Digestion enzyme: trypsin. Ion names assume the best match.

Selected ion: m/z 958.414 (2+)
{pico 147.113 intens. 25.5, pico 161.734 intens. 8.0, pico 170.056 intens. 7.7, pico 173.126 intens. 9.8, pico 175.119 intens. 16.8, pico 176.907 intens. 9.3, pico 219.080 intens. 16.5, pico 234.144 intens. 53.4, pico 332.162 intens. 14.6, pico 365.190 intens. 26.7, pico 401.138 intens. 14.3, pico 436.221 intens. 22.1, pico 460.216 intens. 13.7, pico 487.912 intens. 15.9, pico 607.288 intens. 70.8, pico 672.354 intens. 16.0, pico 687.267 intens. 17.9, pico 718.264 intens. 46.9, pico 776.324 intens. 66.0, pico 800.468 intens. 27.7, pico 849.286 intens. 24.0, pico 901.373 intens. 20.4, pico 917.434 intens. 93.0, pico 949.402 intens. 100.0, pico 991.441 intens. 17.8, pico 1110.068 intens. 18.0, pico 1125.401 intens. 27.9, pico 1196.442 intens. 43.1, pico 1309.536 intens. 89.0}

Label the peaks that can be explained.
147.113 -> y1+, 219.080 -> int MS, 234.144 -> y2+, 365.190 -> y3+, 436.221 -> y4+, 607.288 -> y6+, 718.264 -> b6+, 776.324 -> b14++, 949.402 -> parent-H2O++, 1125.401 -> b9+, 1196.442 -> b10+, 1309.536 -> b11+

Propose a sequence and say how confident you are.
1. DRSDEDMFEAIGNAMSK - confident

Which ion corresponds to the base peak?
The signal at m/z 949.402 is annotated parent-H2O++: the whole peptide after loss of water.

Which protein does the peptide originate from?
Probable alpha,alpha-trehalose-phosphate synthase [UDP-forming] 7 (TPS7, Q9LMI0), residues 779 to 795.

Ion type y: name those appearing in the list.
y1, y2, y3, y4 and y6.

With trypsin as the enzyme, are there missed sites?
Yes: after R2 (1 in all).